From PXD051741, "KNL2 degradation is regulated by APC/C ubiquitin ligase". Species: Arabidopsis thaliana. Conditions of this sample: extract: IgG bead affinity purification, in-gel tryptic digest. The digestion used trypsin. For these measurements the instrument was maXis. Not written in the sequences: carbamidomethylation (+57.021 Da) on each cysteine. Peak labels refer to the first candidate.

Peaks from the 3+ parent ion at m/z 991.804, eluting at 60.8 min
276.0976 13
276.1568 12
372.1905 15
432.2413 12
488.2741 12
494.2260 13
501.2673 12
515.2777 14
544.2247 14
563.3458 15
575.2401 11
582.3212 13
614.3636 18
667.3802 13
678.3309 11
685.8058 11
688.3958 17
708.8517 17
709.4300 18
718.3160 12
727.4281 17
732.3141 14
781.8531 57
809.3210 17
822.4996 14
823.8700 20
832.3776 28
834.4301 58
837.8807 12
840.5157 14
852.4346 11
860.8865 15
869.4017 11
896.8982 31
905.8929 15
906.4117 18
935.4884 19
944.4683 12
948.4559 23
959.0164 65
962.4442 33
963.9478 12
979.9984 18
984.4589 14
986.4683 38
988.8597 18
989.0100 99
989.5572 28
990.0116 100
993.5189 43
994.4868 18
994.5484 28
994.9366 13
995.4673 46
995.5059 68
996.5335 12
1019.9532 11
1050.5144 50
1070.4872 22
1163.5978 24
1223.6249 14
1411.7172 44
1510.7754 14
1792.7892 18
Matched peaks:
mz,ion
732.31,b12++
781.85,b13++
832.38,b14++
834.43,y8
852.43,y16-NH3++
896.90,b15-H2O++
905.89,b15++
935.49,y9
962.44,b16++
1019.95,b17++
1050.51,y10
1070.49,b18++
1163.60,y11
1411.72,y13
1510.78,y14
1792.79,b15-H2O
Leading candidate: MMYYADHHGFPIVTFIDTPGAYADLK
Chance of being right: 0.90
Mods: none | Molecular formula: C139H197N31O38S2 | Calculated mass: 2972.3877 Da | Bond coverage: 7 of 25 | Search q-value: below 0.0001 | Measured neutral mass: 2972.390 Da